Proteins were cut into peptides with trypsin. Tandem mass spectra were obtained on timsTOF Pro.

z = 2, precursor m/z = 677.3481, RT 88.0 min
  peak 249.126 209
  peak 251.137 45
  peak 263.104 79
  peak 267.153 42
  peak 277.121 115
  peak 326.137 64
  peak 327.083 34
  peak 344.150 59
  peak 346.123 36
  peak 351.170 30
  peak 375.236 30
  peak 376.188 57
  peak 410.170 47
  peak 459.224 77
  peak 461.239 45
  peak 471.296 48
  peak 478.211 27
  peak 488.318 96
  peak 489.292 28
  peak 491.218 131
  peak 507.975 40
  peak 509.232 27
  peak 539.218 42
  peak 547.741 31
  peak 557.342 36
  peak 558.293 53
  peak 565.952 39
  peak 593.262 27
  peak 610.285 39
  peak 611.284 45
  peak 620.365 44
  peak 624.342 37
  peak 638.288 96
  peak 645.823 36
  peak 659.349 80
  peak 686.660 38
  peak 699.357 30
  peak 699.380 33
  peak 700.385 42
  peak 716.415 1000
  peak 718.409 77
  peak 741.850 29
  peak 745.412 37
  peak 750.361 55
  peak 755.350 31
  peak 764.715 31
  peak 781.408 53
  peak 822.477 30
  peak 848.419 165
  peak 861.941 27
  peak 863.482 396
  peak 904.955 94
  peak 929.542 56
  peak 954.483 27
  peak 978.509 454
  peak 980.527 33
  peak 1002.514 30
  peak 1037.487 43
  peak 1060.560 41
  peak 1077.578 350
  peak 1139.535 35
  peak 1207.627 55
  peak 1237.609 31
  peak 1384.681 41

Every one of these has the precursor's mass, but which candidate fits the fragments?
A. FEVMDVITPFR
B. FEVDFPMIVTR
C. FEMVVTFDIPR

B - FEVDFPMIVTR.

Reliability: 99%
Assigned peaks:
- a2, 249.126
- int DF, 263.104
- b2, 277.121
- y3, 375.236
- b3, 376.188
- int VDFP, 459.224
- y4-NH3, 471.296
- y4, 488.318
- b4, 491.218
- a5, 610.285
- b5, 638.288
- y6, 716.415
- y7, 863.482
- y8, 978.509
- y9-NH3, 1060.560
- y9, 1077.578